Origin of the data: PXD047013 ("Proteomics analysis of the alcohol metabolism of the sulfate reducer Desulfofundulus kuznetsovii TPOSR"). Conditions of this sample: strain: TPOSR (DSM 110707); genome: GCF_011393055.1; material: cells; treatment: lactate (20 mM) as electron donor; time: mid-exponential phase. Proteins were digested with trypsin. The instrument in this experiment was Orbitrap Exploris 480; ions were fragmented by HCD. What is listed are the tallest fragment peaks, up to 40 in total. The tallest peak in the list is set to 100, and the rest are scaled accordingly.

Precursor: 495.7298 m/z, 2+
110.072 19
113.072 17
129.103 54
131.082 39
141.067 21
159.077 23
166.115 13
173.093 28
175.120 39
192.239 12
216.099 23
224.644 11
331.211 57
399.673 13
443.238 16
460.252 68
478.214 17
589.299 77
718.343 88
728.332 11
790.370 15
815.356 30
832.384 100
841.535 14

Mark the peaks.
a2+ = 131.082 | b2-H2O+ = 141.067 | b2+ = 159.077 | y1+ = 175.120 | internal TN = 216.099 | y3+ = 331.211 | y4+ = 460.252 | y5+ = 589.299 | y6+ = 718.343 | y7-NH3+ = 815.356 | y7+ = 832.384

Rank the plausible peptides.
GTNEEEGVR, 99%

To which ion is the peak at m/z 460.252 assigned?
The signal at m/z 460.252 is annotated y4+: the last 4 residues (EGVR), charge 1+.

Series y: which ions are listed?
y1, y3, y4, y5, y6 and y7.